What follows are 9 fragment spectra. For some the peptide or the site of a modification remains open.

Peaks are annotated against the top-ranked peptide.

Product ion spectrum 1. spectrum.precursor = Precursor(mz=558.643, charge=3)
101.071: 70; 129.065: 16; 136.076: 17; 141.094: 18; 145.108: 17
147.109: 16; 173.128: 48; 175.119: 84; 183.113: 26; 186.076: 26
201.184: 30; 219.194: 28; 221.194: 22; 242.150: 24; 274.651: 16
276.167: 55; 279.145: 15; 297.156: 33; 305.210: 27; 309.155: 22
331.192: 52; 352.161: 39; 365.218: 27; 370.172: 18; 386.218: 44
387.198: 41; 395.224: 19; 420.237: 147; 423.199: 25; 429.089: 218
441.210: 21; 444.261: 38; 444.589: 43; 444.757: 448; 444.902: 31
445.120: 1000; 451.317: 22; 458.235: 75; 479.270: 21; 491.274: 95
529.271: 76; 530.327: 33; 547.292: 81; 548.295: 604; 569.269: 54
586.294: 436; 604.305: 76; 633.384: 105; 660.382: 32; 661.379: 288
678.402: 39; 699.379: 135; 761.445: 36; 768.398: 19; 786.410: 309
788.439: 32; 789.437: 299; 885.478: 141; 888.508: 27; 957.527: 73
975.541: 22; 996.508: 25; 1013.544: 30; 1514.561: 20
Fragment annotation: none
Interpretation: none found
Observed mass: 1672.907 Da

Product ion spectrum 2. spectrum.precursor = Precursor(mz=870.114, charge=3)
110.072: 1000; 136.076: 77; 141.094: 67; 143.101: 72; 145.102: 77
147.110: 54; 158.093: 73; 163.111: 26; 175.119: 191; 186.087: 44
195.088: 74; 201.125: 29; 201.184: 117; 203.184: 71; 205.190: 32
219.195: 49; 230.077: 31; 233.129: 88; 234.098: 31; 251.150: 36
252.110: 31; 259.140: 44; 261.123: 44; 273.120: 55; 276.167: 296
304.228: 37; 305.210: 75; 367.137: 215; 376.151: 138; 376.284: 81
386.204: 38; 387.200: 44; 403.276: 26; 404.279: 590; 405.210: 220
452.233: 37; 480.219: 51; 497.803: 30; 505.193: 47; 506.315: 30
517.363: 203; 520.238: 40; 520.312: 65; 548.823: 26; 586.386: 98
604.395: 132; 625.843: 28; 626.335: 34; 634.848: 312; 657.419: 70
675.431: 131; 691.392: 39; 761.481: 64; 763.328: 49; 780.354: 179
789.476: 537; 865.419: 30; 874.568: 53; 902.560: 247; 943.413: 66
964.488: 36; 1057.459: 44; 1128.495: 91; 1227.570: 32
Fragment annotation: 110.07 is immonium H, 404.28 is b1, 789.48 is b5, 634.85 is b10^2, 276.17 is y2, 902.56 is b6, 405.21 is y3, 367.14 is int. HGGD, 517.36 is b2, 175.12 is y1, 780.35 is y6, 376.15 is int. PYD, 604.40 is b3, 675.43 is b4, 586.39 is b3-H2O, 1128.50 is y9, 233.13 is int. YP-CO, 376.28 is a1, 136.08 is immonium Y, 305.21 is intact tag, 195.09 is int. HG, 158.09 is y1-NH3, 657.42 is b4-H2O, 943.41 is y7, 520.31 is b7^2, 761.48 is a5, 273.12 is int. SAN, 874.57 is a6, 763.33 is y6-NH3, 505.19 is int. PYDE, 186.09 is int. AN, 1057.46 is y8, 261.12 is int. YP, 259.14 is y2-NH3, 387.20 is y3-H2O, 520.24 is y4, 691.39 is b11^2, 386.20 is int. LSAN, 251.15 is int. LH, 626.34 is b10-NH3^2, 1227.57 is y10, 252.11 is y4-NH3^2, 230.08 is int. GGD, 201.13 is int. LS, 625.84 is b10-H2O^2, 548.82 is b8^2
Interpretation: [iTRAQ8plex]-VLSANLHGGDLVANYPYDETR
Reliability: 99%
Observed mass: 2607.320 Da

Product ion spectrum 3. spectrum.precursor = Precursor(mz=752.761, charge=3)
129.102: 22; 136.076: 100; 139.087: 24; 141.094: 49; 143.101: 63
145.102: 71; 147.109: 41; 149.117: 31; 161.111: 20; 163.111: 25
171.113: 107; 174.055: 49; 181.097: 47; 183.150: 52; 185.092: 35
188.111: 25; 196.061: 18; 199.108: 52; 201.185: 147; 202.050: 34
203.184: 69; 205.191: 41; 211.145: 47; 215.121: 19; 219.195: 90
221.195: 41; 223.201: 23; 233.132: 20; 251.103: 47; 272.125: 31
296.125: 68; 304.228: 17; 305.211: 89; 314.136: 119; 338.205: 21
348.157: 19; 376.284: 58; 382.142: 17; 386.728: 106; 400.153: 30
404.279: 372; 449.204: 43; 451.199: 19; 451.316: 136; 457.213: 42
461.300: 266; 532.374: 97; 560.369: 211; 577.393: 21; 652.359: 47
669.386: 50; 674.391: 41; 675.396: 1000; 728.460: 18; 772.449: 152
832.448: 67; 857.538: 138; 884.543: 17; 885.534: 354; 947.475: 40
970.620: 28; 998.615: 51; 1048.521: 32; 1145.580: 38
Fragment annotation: 675.40 is b4, 404.28 is b1, 885.53 is b6, 461.30 is b2, 560.37 is b3, 772.45 is b5, 857.54 is a6, 451.32 is y1, 314.14 is int. PTD, 171.11 is int. PT-CO, 136.08 is immonium Y, 532.37 is a3, 305.21 is intact tag, 296.13 is int. PTD-H2O, 832.45 is y3, 376.28 is a1, 183.15 is int. PL-CO, 199.11 is int. PT, 998.62 is b7, 669.39 is y2, 181.10 is int. PT-H2O, 652.36 is y2-NH3, 211.15 is int. PL, 947.48 is y4, 1145.58 is y6, 1048.52 is y5, 272.13 is int. GVD, 970.62 is a7, 382.14 is int. YW[Dioxidation]
Interpretation: [iTRAQ8plex]-VGVDPLIIPTDYW[Dioxidation]K[iTRAQ8plex]
Reliability: 90%
Observed mass: 2255.261 Da

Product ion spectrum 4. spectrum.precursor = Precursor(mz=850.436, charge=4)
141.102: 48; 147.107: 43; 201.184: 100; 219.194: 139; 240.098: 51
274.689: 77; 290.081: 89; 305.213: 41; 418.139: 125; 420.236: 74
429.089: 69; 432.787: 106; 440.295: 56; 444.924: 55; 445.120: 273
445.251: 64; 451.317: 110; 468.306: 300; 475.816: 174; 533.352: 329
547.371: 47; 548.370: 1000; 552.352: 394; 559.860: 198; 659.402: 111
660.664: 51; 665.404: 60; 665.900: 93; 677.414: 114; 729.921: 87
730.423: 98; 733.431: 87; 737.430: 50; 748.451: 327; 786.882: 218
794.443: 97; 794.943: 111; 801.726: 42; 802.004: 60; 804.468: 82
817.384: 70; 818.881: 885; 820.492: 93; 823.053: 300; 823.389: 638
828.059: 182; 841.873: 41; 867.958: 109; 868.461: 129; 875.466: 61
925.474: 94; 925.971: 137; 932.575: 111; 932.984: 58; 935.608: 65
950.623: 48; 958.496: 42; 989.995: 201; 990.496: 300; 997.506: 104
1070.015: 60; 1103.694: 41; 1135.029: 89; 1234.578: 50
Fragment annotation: 548.37 is y2, 748.45 is y4, 559.86 is b6^2, 475.82 is b4^2, 418.14 is int. C[Carbamidomethyl]EQ, 677.41 is y3, 659.40 is y3-H2O, 932.58 is y6, 451.32 is y1, 274.69 is y2^2, 440.30 is b3^2, 737.43 is b9^2, 950.62 is b4, 305.21 is intact tag
Interpretation: [iTRAQ8plex]-K[iTRAQ8plex]AAAPAPEEEMDEC[Carbamidomethyl]EQALAAEPK[iTRAQ8plex] as its M+1 isotope
Reliability: 45%
Other contenders: [iTRAQ8plex]-K[iTRAQ8plex]AAAPAPEEEMDEC[Carbamidomethyl]EQ[Deamidated]ALAAEPK[iTRAQ8plex], 45%
Observed mass: 3397.715 Da (M+1 peak)

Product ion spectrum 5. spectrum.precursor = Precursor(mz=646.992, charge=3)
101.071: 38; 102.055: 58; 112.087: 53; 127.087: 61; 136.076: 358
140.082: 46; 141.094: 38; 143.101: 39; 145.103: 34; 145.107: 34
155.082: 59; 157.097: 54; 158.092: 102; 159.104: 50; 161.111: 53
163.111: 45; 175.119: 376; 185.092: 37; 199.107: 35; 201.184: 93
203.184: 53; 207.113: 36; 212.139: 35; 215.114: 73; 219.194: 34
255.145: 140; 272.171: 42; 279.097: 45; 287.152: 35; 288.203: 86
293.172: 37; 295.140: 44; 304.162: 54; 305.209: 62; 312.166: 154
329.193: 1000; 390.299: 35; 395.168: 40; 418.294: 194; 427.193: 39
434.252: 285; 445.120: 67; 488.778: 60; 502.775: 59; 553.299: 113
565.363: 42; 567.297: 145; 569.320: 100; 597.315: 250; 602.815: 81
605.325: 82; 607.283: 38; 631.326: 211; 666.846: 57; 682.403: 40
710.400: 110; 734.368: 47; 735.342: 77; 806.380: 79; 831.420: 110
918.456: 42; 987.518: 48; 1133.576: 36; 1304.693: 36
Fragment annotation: 329.19 is y3, 175.12 is y1, 136.08 is immonium Y, 631.33 is b9^2, 418.29 is b1, 312.17 is y3-NH3, 567.30 is b7^2, 255.15 is y2-NH3, 158.09 is y1-NH3, 602.82 is b8^2, 806.38 is y8, 735.34 is y7, 305.21 is intact tag, 127.09 is int. GP-CO, 155.08 is int. GP, 502.78 is b6^2, 102.06 is immonium E, 666.85 is b10^2, 112.09 is immonium R-NH3, 987.52 is b6-NH3, 279.10 is int. YD, 295.14 is y5-H2O^2, 272.17 is y2, 565.36 is b2, 427.19 is y4-NH3, 607.28 is y5, 1133.58 is b7, 390.30 is a1
Interpretation: [iTRAQ8plex]-IFRD[Dehydrated]GEEAGAYDGPR
Reliability: 65%
Other contenders: [iTRAQ8plex]-IFRDGE[Dehydrated]EAGAYDGPR, 20%
Observed mass: 1937.954 Da

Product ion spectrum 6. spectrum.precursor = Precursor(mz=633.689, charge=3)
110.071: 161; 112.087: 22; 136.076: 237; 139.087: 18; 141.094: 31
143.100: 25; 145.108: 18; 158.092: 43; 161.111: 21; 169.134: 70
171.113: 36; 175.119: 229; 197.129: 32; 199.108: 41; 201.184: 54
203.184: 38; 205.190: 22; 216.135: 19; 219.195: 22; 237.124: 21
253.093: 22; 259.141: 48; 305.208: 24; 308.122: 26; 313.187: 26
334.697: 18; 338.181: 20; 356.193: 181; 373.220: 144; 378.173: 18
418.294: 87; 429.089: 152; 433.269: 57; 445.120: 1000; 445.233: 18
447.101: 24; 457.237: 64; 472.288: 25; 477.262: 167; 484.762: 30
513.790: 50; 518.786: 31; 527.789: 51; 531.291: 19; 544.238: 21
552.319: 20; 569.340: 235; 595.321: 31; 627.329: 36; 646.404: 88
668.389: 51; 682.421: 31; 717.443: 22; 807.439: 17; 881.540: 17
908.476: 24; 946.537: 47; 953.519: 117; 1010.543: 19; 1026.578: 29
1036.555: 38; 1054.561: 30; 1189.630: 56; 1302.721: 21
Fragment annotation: none
Interpretation: no confident match
Observed mass: 1898.045 Da

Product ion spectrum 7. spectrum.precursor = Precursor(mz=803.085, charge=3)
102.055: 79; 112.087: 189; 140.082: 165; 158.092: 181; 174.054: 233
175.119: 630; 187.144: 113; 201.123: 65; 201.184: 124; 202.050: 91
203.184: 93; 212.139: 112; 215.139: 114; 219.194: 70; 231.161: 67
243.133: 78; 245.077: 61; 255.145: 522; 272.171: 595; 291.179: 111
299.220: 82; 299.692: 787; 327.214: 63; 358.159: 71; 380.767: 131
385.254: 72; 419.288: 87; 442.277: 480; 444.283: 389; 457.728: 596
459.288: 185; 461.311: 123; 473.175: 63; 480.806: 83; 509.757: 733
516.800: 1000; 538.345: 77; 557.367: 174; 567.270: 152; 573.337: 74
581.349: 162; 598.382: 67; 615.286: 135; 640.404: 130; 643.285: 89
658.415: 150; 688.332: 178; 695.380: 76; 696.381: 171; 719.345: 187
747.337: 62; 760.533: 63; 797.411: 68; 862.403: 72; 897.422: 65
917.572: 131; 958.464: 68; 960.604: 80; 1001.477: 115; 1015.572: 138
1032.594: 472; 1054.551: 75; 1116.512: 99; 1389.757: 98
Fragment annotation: 516.80 is b6^2, 299.69 is y5^2, 509.76 is y8^2, 175.12 is y1, 457.73 is y7-NH3^2, 272.17 is y2, 255.15 is y2-NH3, 442.28 is y4, 1032.59 is b6, 112.09 is immonium R-NH3, 459.29 is b5^2, 158.09 is y1-NH3, 688.33 is y11^2, 557.37 is b2-NH3, 696.38 is y6-NH3, 581.35 is y5-NH3, 567.27 is y9^2, 658.42 is b3-NH3, 1015.57 is b6-NH3, 917.57 is b5, 461.31 is b1, 1001.48 is y8-NH3, 215.14 is int. LT, 187.14 is int. LT-CO, 291.18 is y5-NH3^2, 1116.51 is y9-NH3, 1389.76 is b9, 102.06 is immonium E, 243.13 is int. LE, 695.38 is b9^2, 573.34 is b7^2, 385.25 is y3, 358.16 is int. LED, 797.41 is precursor-NH3^3, 598.38 is y5, 231.16 is b1^2, 327.21 is int. RGI, 245.08 is int. ED
Interpretation: [iTRAQ8plex]-RLTLEDLEDSW[Dioxidation]DRGIPR
Reliability: 90%
Observed mass: 2406.233 Da

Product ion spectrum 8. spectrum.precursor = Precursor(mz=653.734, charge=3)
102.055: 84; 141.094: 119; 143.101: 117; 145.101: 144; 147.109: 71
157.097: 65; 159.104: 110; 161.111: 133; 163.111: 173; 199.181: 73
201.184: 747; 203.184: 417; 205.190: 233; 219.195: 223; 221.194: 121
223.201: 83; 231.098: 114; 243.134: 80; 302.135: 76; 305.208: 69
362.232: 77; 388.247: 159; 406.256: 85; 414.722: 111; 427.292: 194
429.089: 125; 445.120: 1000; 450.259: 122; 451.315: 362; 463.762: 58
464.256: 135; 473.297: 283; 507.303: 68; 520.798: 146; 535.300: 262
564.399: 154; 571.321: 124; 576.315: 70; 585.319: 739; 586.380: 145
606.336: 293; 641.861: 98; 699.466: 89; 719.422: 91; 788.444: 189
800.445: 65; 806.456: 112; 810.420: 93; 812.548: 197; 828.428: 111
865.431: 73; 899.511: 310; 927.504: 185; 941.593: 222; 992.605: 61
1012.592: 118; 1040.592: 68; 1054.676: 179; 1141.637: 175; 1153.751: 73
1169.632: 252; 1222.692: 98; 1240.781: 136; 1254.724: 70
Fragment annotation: 451.32 is y1, 606.34 is b3, 535.30 is b2, 1169.63 is b8, 941.59 is y5, 788.44 is b5-H2O, 1054.68 is y6, 1141.64 is a8, 564.40 is y2, 1240.78 is y8, 806.46 is b5, 719.42 is b4, 406.26 is b1, 102.06 is immonium E, 1153.75 is y7, 305.21 is intact tag, 507.30 is a2
Interpretation: [iTRAQ8plex]-TEALSVIELLLK[iTRAQ8plex] and a sodium ion in place of a proton (+21.982 Da), position not fixed by the fragments
Reliability: 90%
Observed mass: 1958.180 Da

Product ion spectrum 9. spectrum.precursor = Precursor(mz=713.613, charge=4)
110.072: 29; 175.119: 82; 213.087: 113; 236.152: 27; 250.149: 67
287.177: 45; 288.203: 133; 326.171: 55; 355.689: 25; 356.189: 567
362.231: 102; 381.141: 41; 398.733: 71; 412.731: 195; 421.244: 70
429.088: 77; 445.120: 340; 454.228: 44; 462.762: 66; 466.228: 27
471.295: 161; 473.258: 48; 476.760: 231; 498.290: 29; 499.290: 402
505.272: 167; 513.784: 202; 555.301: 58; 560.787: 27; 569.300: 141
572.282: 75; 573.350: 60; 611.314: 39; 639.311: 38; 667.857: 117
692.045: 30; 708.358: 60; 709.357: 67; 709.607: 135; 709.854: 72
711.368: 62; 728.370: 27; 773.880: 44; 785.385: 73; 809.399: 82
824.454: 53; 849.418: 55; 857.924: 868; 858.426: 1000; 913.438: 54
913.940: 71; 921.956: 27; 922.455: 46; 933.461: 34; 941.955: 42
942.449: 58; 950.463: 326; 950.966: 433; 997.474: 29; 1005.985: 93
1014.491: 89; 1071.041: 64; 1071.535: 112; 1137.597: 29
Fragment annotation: 858.43 is y15^2+i, 857.92 is y15^2, 356.19 is b4^2, 950.97 is y17^2+i, 499.29 is b2, 950.46 is y17^2, 476.76 is b6^2, 412.73 is b5^2, 505.27 is b7^2, 471.30 is a2, 569.30 is b8^2, 709.61 is precursor-NH3^4+i, 288.20 is y2, 667.86 is y11^2, 213.09 is int. PD, 1071.54 is y19^2+i, 362.23 is b1, 1005.99 is y18-NH3^2, 1014.49 is y18^2, 175.12 is y1, 809.40 is y14^2, 572.28 is y15^3, 709.85 is precursor-NH3^4+2i, 913.94 is y16-NH3^2+i, 709.36 is precursor-NH3^4, 250.15 is b2^2, 1071.04 is y19^2, 711.37 is b4, 573.35 is y4, 942.45 is y17-NH3^2+i, 849.42 is y15-NH3^2, 326.17 is int. PDL, 913.44 is y16-NH3^2, 824.45 is b5, 473.26 is y8^2, 922.46 is y16^2+i, 287.18 is y4^2, 773.88 is y13^2, 454.23 is int. PDLQ, 941.96 is y17-NH3^2, 381.14 is int. PAD[Dehydrated]D, 611.31 is y10^2, 639.31 is int. PDLQGQ, 110.07 is immonium H, 997.47 is b16^2, 1137.60 is b8, 921.96 is y16^2, 728.37 is y6-NH3, 560.79 is b8-NH3^2
Interpretation: [iTRAQ8plex]-GHPDLQGQPAD[Dehydrated]DIFESIGDRELR
Reliability: 45%
Other contenders: [iTRAQ8plex]-GHPDLQGQPADD[Dehydrated]IFESIGDRELR, 45%
Observed mass: 2850.423 Da

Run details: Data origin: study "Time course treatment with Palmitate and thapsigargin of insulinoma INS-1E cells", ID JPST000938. Origin (species): Rattus rattus. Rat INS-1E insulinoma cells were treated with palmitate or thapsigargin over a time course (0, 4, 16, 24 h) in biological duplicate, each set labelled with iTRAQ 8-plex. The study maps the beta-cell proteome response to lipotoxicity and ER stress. Proteins were proteolysed with trypsin. MS2 spectra: HCD, acquired on LTQ Orbitrap Velos.